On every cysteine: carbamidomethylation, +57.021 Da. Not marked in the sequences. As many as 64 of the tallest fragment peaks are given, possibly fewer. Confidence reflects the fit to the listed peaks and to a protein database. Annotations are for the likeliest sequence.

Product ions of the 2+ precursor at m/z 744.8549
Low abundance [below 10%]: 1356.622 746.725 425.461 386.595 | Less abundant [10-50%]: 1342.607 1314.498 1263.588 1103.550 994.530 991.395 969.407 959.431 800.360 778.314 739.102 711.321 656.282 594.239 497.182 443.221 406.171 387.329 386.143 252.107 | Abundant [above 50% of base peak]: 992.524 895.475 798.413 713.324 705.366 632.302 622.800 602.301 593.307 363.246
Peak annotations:
497.182: b4+
594.239: b5+
602.301: y5+
632.302: y11-NH3++
798.413: y7+
895.475: y8+
992.524: y9+
1103.550: y10-NH3+
1263.588: y11-NH3+
1342.607: b12+
Peptide: [Gln->pyro-Glu]-QPCQPPPVCPTPK - good
PTMs: cyclisation to pyroglutamate on the N-terminus; Elemental formula: C65H101N17O19S2; Mass error: +3.5 ppm; Matched intensity: 39%; Bonds covered: 5 of 12

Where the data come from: Proteins were cut into peptides with trypsin. The instrument in this experiment was Q Exactive.